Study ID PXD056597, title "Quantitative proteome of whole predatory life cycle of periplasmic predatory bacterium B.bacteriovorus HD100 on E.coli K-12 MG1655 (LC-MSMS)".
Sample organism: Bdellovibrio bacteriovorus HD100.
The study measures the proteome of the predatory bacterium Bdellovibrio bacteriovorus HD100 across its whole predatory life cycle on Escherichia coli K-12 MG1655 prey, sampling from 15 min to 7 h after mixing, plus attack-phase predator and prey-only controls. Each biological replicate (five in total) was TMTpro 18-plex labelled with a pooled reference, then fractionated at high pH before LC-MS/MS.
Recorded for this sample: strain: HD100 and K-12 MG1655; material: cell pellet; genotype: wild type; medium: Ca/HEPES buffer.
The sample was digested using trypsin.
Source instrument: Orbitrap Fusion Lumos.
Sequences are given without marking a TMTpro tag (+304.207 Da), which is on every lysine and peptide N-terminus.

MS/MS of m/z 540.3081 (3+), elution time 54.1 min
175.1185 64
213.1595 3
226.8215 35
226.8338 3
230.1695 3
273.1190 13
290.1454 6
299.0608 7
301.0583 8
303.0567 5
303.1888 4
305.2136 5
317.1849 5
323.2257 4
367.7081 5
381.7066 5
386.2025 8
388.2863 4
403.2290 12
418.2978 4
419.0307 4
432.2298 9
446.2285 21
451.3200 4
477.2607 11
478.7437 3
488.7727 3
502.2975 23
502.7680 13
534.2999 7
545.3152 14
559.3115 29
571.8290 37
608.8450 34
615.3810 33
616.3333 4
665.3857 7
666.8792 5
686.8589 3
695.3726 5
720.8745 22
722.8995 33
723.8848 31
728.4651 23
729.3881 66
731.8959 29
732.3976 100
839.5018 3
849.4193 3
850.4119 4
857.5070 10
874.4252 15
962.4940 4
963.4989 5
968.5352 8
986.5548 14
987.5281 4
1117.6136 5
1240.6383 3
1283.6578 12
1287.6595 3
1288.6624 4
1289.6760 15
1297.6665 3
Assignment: GDREEIIVIDR - high
Molecular formula: C63[13C]7H120N18[15N]2O23
Matched intensity: 51%
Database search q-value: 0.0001
Source protein: Uncharacterized protein (Bd2778, Q6MJJ9)
Residues: 103-113
Protein's organism: Bdellovibrio bacteriovorus
Matched peaks: 175.1185 = y1, 290.1454 = y2, 403.2290 = y3, 502.2975 = y4, 615.3810 = y5, 728.4651 = y6, 857.5070 = y7, 986.5548 = y8, 571.8290 = y9²⁺, 477.2607 = b2, 317.1849 = b3²⁺, 381.7066 = b4²⁺, 446.2285 = b5²⁺, 502.7680 = b6²⁺, 1117.6136 = b7, 559.3115 = b7²⁺, 608.8450 = b8²⁺, 665.3857 = b9²⁺, 722.8995 = b10²⁺, 273.1190 = y2-NH3, 386.2025 = y3-NH3, 839.5018 = y7-H2O, 968.5352 = y8-H2O, 616.3333 = b3-NH3, 874.4252 = b5-NH3, 534.2999 = precursor-H2O³⁺, 213.1595 = int. IV, 305.2136 = cleaved tag